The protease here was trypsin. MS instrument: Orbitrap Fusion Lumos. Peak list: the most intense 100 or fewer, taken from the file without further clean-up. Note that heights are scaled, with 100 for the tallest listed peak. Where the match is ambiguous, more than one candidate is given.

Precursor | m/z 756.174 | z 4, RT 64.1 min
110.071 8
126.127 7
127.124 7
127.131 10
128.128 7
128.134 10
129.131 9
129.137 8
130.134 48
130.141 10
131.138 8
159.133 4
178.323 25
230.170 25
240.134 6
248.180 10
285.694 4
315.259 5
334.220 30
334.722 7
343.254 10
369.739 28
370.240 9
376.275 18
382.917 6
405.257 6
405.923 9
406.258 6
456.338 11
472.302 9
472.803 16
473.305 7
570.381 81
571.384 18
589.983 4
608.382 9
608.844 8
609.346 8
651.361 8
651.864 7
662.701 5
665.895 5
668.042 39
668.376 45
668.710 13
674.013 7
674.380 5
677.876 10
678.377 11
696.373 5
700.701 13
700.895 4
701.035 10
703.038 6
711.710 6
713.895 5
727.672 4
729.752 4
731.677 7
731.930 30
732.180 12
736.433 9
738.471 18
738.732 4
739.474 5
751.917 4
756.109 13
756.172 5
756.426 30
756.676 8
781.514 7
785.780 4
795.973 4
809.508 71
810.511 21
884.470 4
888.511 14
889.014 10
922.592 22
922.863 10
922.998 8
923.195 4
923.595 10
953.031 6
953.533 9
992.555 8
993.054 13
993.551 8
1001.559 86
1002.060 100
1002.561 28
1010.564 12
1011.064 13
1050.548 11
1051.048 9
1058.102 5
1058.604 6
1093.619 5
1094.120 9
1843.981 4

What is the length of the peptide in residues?
A total of 21 residues.

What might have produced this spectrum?
[+229.1629]-ILNPAAIPEGQFIDS[+79.9663]RK[+229.1629]GAEK[+229.1629] - confident

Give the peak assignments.
reporter (126.127), reporter (127.124), reporter (127.131), reporter (128.128), reporter (128.134), reporter (129.131), reporter (129.137), reporter (130.134), reporter (130.141), reporter (131.138), intact tag (230.170), internal PAA (240.134), a1+ (315.259), b1+ (343.254), y1+ (376.275), y6+++ (382.917), b2+ (456.338), b3+ (570.381), internal RK[+229.1629]G (571.384), y7-H3PO4++ (608.382), y8-H3PO4++ (665.895), y14+++ (700.701), y14+++ isotope (701.035), precursor-H3PO4++++ (731.677), b5+ (738.471), b5+ isotope (739.474), precursor-NH3++++ (751.917), precursor++++ (756.172), a6+ (781.514), y10-H3PO4++ (795.973), b6+ (809.508), b6+ isotope (810.511), y12-H3PO4++ (888.511), y12-H3PO4++ isotope (889.014), b7+ (922.592), y13-H3PO4++ (953.031), y13-H3PO4++ isotope (953.533), y14-H3PO4++ (1001.559), y14-H3PO4++ isotope (1002.060), y14-H3PO4++ 2nd isotope (1002.561), y14++ (1050.548), y14++ isotope (1051.048), y15-H3PO4++ (1058.102), y15-H3PO4++ isotope (1058.604), y16-H3PO4++ (1093.619), y16-H3PO4++ isotope (1094.120)

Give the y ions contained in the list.
y1, y6 and y14.

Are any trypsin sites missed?
2, namely after R16 and K17.